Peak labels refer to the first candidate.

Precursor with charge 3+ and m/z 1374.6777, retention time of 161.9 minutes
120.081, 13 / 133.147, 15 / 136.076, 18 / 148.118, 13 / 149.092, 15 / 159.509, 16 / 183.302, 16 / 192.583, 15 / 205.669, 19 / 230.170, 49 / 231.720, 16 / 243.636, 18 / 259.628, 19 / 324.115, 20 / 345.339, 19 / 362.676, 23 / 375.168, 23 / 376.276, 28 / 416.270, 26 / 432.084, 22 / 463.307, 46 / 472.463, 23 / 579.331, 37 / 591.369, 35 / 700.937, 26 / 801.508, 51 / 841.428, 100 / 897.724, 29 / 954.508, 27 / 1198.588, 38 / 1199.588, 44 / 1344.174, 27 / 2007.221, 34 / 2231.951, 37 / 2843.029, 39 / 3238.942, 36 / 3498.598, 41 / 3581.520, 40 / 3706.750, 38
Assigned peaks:
* 376.276 = y1+ +K[TMT6plex]
* 463.307 = y2+ +S
* 591.369 = y3+ +Q
* 801.508 = y5+ +PL
* 3706.750 = y31+
* 416.270 = b2+ +[TMT6plex]-SV
* 579.331 = b3+ +Y
* 841.428 = b5+ +FD
* 954.508 = b6+ +L
* 1198.588 = b8+ +ED
* 375.168 = int(PYN)
* 120.081 = imm. F
* 136.076 = imm. Y
* 230.170 = whole tag
* 1199.588 = b8+ M+1
Peptide candidates:
1. [TMT6plex]-SVYFDLEDLGNTTGQWDVYGSDAPSPYNPLQSK[TMT6plex]	0.90
Modified residues: a TMT 6/10/11-plex tag on the N-terminus and a TMT 6/10/11-plex tag on K33
Chemical formula: C180[13C]8H275N41[15N]2O61
Explained intensity: 50%
Measured neutral mass: 4121.011 Da

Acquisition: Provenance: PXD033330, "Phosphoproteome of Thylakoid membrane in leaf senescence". Source organism: Arabidopsis thaliana. Sample details: material: leaf thylakoid membrane; extract: phosphopeptides (Fe3+-NTA IMAC enrichment); fraction: 03. The peptides result from digestion with trypsin. What were the spectra measured on? Q Exactive.